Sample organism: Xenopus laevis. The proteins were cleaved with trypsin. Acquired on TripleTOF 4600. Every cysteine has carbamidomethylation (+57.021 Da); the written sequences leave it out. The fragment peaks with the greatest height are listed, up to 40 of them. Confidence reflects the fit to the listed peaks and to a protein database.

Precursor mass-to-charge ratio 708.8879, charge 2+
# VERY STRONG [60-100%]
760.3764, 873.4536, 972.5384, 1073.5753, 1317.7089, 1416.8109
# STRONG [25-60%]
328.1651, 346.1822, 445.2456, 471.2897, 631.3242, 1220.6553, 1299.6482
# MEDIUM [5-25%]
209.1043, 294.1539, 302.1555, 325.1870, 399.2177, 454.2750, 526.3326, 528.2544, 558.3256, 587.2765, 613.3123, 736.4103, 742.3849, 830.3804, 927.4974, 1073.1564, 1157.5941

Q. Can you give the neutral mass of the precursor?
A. Evaluating 2 × (m/z − 1.00728) gives 1415.761 Da.

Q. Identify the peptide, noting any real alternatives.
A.
- VPFTVLECPNLK [0.99]

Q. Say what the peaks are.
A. [(1073.5753, "y9"), (873.4536, "y7"), (972.5384, "y8"), (760.3764, "y6"), (1317.7089, "y11"), (1220.6553, "y10"), (471.2897, "y4"), (445.2456, "b4"), (631.3242, "y5"), (454.2750, "y4-NH3"), (325.1870, "PNL internal"), (1157.5941, "b10")]

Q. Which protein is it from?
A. Oligosaccharyltransferase complex subunit ostc-A (ostc-a, Q6GNY6), residues 7 to 18.